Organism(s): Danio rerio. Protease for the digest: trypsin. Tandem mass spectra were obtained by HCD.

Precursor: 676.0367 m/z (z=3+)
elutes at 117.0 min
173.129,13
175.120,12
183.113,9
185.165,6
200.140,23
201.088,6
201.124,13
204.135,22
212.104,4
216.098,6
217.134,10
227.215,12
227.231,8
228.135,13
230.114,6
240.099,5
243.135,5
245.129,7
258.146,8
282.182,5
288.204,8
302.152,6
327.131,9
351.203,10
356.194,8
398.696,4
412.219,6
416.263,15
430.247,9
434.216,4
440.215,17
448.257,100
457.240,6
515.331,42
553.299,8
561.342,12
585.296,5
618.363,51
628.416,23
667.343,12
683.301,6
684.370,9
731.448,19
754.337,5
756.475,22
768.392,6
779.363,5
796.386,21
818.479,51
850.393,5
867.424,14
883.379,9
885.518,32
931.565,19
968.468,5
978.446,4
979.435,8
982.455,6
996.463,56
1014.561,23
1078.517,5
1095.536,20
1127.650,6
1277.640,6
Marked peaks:
204.135 → y2
351.203 → y3
448.257 → y4
561.342 → y5
618.363 → y6
731.448 → y7
818.479 → y8
931.565 → y9
440.215 → b4
553.299 → b5
667.343 → b6
796.386 → b7
867.424 → b8
996.463 → b9
1095.536 → b10
430.247 → y4-H2O
779.363 → b7-NH3
850.393 → b8-NH3
979.435 → b9-NH3
1078.517 → b10-NH3
1277.640 → b12-H2O
412.219 → a4
768.392 → a7
968.468 → a9
173.129 → internal IS-CO
183.113 → internal IS-H2O
200.140 → internal IN-CO
201.088 → internal EA
201.124 → internal IS
212.104 → internal PN
217.134 → internal PF-CO
228.135 → internal IN
245.129 → internal PF
258.146 → internal SLG
302.152 → internal PFG
327.131 → internal PND
683.301 → internal PNDINE
Top hit: LPNDINEAEVISLGLPFGK
Chance of being right: 98%
PTMs: none; Formula: C92H148N22O29; Precursor error: +4.9 ppm; Share of listed intensity explained: 68%; Bonds covered: 14 of 18; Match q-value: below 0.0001; Taxon: Danio rerio; Order not fixed by the main ion series: L1-D4, G18-K19